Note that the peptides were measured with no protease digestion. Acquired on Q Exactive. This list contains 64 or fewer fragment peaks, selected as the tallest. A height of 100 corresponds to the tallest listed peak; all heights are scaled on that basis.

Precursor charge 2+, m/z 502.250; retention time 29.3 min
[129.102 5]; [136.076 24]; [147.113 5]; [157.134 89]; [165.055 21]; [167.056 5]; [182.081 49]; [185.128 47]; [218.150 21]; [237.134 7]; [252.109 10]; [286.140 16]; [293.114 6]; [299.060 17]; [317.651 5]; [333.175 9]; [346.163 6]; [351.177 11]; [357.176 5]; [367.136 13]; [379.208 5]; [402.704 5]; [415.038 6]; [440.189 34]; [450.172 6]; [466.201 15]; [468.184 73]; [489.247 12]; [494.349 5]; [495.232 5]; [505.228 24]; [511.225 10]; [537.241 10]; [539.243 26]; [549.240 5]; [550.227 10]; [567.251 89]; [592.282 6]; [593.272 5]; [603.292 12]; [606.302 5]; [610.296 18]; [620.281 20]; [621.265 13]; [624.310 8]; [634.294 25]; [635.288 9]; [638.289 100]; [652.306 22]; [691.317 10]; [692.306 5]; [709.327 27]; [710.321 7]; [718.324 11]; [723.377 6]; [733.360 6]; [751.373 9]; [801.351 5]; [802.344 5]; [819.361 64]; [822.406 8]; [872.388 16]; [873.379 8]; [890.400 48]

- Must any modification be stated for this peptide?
  No.

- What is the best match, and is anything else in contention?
  LATDNHVAY
Confidence in the match: 99%
Lower-ranked matches: none close

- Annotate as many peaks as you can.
  y1 (182.08), y4 (489.25), y5 (603.29), y6 (718.32), y7 (819.36), y8 (890.40), b2 (185.13), b6 (652.31), b7 (751.37), b8 (822.41), y7-H2O (801.35), y7-NH3 (802.34), y8-H2O (872.39), y8-NH3 (873.38), b6-H2O (634.29), b6-NH3 (635.29), b6-H2O++ (317.65), b7-H2O (733.36), b8-H2O++ (402.70), a2 (157.13), a6 (624.31), a7 (723.38), internal HV (237.13), internal NH (252.11), internal NHV (351.18), internal DNH (367.14), internal DNHV (466.20), internal TDNH (468.18), Y immonium (136.08)

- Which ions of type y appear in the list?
  y1, y4, y5, y6, y7 and y8.